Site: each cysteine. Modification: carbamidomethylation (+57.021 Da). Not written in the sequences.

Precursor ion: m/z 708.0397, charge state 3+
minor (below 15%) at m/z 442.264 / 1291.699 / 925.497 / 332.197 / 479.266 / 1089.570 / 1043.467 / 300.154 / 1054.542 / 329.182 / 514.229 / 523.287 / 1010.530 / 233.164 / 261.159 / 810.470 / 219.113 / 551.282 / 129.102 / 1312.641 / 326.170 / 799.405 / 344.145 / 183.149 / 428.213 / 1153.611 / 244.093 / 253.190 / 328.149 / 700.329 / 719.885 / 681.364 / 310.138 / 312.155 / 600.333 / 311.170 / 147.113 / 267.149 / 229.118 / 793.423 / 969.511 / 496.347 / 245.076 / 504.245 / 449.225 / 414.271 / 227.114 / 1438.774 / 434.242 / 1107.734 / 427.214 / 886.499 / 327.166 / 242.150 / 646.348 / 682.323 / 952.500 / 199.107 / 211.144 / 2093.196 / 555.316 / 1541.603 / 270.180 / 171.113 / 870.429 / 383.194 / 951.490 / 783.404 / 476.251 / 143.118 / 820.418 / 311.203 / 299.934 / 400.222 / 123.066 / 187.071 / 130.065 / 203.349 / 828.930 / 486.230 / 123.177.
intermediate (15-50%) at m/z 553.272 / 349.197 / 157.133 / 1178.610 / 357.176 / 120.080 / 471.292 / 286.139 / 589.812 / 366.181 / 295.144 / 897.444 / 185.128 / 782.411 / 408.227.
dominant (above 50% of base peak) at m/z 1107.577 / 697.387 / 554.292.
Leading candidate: VGIPTEWSVVEDLPEGPAVK 99%
Error: -1.0 ppm
Share of listed intensity explained: 20%
Measured neutral mass: 2121.097 Da
Peptide ends: one end was not made by the enzyme
Ions assigned:
a2+ 129.10
y1+ 147.11
b3+ 270.18
y7++ 349.20
y4+ 414.27
y5+ 471.29
y6+ 600.33
y7+ 697.39
b7+ 783.40
y8+ 810.47
b8+ 870.43
y9+ 925.50
b9-H2O+ 951.49
b9-H2O+ M+1 952.50
b9+ 969.51
y10+ 1054.54
y11+ 1153.61
b12+ 1312.64

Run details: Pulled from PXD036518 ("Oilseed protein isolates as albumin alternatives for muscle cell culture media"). For digestion, trypsin was used. Acquisition: HCD on Orbitrap Exploris 480.